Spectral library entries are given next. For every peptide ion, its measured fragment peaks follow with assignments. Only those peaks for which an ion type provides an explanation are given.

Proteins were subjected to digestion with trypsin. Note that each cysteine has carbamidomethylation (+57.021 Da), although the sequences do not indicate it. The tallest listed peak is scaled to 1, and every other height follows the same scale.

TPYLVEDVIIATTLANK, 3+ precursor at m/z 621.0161
> 130.0888 0.291 y1-NH3
> 244.1384 0.250 y2-NH3
> 261.1617 0.553 y2
> 315.1671 0.367 y3-NH3
> 332.1938 0.644 y3
> 344.1596 0.636 b3-H2O
> 362.1660 0.462 b3
> 374.2089 1.000 internal PYL
> 445.2780 0.526 y4
> 457.2579 0.458 b4-H2O
> 473.2735 0.298 internal PYLV
> 475.2501 0.806 b4
> 546.3277 0.630 y5
> 556.3246 0.374 b5-H2O
> 574.3185 0.477 b5
> 647.3820 0.803 y6
> 700.3989 0.302 y7-H2O
> 703.3700 0.250 b6
> 718.4051 0.586 y7
> 813.4835 0.429 y8-H2O
> 818.3998 0.591 b7
> 831.5026 0.254 y8
> 889.4815 0.256 a8
> 899.4327 0.250 b8-H2O
> 917.4614 0.420 b8
Certainty: 99%